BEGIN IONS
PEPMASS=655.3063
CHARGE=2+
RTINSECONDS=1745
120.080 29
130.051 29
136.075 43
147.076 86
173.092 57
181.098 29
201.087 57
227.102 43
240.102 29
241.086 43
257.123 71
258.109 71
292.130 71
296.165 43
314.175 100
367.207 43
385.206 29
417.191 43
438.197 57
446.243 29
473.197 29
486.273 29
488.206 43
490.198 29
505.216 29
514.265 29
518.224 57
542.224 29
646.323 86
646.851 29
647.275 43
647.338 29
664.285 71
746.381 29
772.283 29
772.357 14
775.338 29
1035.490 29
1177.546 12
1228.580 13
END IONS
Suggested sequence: EALAFNPEYQQ
Certainty: firm
Chemical formula: C59H84N14O20
Backbone bonds with an ion: 7 of 10
Species: Cicer arietinum
Measured neutral mass: 1308.598 Da
Ion assignments: 120.080 immonium F; 130.051 y1-NH3; 136.075 immonium Y; 147.076 y1; 173.092 a2; 201.087 b2; 227.102 internal-PE; 257.123 y2-H2O; 258.109 y2-NH3; 292.130 internal-YQ; 296.165 b3-H2O; 314.175 b3; 385.206 b4; 438.197 y3; 514.265 b5-H2O; 518.224 internal-PEYQ; 646.323 b6; 647.275 y5-NH3; 664.285 y5; 1035.490 b9

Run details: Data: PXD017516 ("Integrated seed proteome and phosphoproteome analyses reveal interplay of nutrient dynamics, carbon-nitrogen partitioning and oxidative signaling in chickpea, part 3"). The sample was obtained from Cicer arietinum. Proteins were cut into peptides with trypsin. Tandem mass spectra were obtained on TripleTOF 6600.